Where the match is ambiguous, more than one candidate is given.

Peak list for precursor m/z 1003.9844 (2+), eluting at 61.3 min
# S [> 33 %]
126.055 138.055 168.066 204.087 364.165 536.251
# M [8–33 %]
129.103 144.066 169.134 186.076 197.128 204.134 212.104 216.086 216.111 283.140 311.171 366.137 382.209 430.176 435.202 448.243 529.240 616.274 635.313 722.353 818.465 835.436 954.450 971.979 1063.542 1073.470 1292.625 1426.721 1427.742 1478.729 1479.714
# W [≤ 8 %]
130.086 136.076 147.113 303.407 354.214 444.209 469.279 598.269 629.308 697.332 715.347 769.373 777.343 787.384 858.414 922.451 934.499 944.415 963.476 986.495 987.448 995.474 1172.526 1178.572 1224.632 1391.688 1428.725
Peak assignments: 147.113 -> y1, 204.134 -> y2, 364.165 -> y3, 435.202 -> y4, 536.251 -> y5, 635.313 -> y6, 722.353 -> y7, 835.436 -> y8, 934.499 -> y9, 1063.542 -> y10, 1178.572 -> y11, 1292.625 -> y12, 1391.688 -> y13, 1478.729 -> y14, 954.450 -> y18(2+), 197.128 -> b2, 311.171 -> b3, 382.209 -> b4, 529.240 -> b5, 616.274 -> b6, 715.347 -> b7, 944.415 -> b9, 1073.470 -> b10, 1172.526 -> b11, 129.103 -> y1-H2O, 130.086 -> y1-NH3, 922.451 -> y18-CH4SO(2+), 598.269 -> b6-H2O, 697.332 -> b7-H2O, 169.134 -> a2, 354.214 -> a4, 971.979 -> prec-CH4SO(2+), 995.474 -> prec-NH3(2+), 212.104 -> int(PN), 283.140 -> int(PNA), 430.176 -> int(PNAM[+15.9949])
Sequences that fit:
1) VPNAM[+15.9949]SVNDEVLSVTAC[+57.0215]GK	secure, 99%
Mods: oxidation on M5 and carbamidomethylation on C17
Theoretical neutral mass: 2005.9449 Da
Error: +4.7 ppm
Bonds covered: 18 of 18
Protein match: Murinoglobulin-1 (Mug1, P28665)
Species: Mus musculus

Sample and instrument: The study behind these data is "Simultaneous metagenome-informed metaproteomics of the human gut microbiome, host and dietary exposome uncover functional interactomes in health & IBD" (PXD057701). The study covers Homo sapiens and Mus musculus. Digested with trypsin. The data were collected using HCD fragmentation.